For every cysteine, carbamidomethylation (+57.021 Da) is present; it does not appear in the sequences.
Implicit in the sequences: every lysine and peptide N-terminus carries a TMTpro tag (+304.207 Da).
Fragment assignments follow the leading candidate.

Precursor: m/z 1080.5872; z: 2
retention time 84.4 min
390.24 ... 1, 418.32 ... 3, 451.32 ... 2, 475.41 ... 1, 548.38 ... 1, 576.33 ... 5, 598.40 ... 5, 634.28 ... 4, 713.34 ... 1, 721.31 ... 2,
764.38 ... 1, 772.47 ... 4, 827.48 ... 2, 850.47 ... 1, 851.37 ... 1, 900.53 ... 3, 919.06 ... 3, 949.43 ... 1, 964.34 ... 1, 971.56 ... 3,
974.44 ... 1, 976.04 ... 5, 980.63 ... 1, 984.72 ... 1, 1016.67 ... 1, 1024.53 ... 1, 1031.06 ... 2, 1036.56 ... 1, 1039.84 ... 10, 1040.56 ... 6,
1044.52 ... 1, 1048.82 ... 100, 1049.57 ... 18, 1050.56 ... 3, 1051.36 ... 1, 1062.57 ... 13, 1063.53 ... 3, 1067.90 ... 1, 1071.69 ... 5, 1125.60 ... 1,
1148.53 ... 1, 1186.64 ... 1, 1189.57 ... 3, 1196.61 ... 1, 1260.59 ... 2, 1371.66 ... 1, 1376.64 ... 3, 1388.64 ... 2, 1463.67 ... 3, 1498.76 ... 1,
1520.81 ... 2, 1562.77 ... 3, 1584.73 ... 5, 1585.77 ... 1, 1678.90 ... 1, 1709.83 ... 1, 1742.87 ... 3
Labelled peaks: 418.32 = b1 | 451.32 = y1 | 548.38 = a3 | 576.33 = b3 | 598.40 = y2 | 772.47 = b5 | 827.48 = y4 | 900.53 = b6 | 971.56 = b7 | 974.44 = y5 | 1186.64 = b9 | 1189.57 = y7 | 1260.59 = y8 | 1388.64 = y9 | 1562.77 = b12 | 1584.73 = y11 | 1585.77 = y11 13C | 1709.83 = b13 | 1742.87 = y13
Putative peptide: IGTPVQATNM[Oxidation]NDFK [confident, 99%]
Mods: oxidation on M10
Chemical formula: C82[13C]14H156N20[15N]4O29S
Cleavages seen: 9 of 13
Protein: Thioredoxin-like protein 1 (Txnl1, Q920J4)
Precursor neutral mass: 2159.160 Da
Order taken from the database: G2-T3, P4-V5, T8-N9, N11-D12

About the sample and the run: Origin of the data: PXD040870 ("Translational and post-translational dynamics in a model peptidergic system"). This one is from Rattus norvegicus. Sample conditions: strain: Sprague Dawley; material: supraoptic nucleus (neuronal cell bodies); group: treatments mixed within TMT plex: control and 48 h water deprivation; fraction: 12. The sample was digested using trypsin. For these measurements the instrument was Orbitrap Fusion Lumos and fragmentation was done by CID. Fragments were measured at unit resolution, so match them within 0.5 m/z.